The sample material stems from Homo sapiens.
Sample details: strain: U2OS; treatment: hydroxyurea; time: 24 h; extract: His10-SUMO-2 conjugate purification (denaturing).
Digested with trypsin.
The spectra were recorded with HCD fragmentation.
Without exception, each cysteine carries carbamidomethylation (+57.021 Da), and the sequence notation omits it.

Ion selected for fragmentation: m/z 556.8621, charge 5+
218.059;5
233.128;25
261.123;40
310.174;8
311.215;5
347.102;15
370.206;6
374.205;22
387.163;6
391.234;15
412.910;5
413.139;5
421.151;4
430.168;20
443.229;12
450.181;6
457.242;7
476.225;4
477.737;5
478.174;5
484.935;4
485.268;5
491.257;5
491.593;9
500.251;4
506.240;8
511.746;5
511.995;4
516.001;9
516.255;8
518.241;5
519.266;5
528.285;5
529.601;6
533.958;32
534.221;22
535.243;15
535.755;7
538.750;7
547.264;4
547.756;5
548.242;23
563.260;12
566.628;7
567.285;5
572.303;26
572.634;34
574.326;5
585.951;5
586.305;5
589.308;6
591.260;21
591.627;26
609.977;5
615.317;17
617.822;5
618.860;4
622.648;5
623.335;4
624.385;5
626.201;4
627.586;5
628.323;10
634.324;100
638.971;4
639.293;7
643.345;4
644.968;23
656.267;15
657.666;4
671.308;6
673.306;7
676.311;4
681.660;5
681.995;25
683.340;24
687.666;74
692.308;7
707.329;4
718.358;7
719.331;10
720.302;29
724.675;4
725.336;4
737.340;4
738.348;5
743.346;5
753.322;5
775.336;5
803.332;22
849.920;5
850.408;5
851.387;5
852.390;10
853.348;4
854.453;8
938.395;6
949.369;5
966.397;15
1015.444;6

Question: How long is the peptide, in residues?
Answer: Number of residues: 22.

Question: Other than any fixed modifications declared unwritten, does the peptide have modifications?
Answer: No.

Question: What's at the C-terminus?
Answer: The residue is lysine (K).

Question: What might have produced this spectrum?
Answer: PYLCGECGEDFSEHRRYLAHRK - secure, 99%

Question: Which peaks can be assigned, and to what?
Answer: 618.860 y9^2, 412.910 y9^3, 484.935 y11^3, 533.958 y12^3, 572.303 y13^3, 615.317 y14^3, 634.324 y15^3, 687.666 y16^3, 261.123 b2, 374.205 b3, 591.260 b5, 720.302 b6, 233.128 a2, 692.308 a6, 347.102 int CGE, 485.268 y11^3 iso1, 572.634 y13^3 iso1

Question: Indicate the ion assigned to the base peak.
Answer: At m/z 634.324: y15^3, corresponding to the last 15 residues (GEDFSEHRRYLAHRK), charge 3+.

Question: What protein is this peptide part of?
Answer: Zinc finger protein 202 (ZNF202, O95125), residues 536 to 557.

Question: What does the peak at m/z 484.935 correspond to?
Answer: You are looking at y11^3 at m/z 484.935, which corresponds to the last 11 residues (SEHRRYLAHRK), charge 3+.